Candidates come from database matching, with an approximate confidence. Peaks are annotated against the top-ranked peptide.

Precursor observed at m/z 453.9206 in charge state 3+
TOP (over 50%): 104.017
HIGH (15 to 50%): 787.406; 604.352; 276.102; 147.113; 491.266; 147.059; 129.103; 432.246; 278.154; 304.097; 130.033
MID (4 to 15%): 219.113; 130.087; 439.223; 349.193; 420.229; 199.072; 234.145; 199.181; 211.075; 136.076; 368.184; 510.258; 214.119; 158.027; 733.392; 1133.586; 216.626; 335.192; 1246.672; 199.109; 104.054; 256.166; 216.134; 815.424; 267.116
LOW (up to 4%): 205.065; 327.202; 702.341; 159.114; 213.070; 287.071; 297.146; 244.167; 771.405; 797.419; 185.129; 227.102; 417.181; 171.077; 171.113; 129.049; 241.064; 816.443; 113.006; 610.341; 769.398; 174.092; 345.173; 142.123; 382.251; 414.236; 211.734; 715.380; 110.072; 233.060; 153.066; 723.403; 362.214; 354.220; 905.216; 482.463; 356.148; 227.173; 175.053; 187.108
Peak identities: y1 (147.11), y2 (234.15), y3 (335.19), y4 (432.25), y4^2+ (216.63), y10 (1133.59), y11 (1246.67), b2 (227.17), b7 (815.42), y1-H2O (129.10), y1-NH3 (130.09), y2-H2O (216.13), y4-H2O (414.24), b7-H2O (797.42), a2 (199.18)
Suggested sequence: LIDRN(deam)TTIPTSK
Chance of being right: 0.90
PTMs: deamidation on N5 | Error: -0.4 ppm | Backbone bonds with an ion: 7 of 11 | From protein: Chaperone protein DnaK (dnaK, P17820) | Protein positions: 381-392 | Organism: Bacillus subtilis

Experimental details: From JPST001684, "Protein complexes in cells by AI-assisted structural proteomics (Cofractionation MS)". Sample origin: Bacillus subtilis subsp. subtilis str. 168. Proteins were digested with trypsin. The measurements were made on Q Exactive.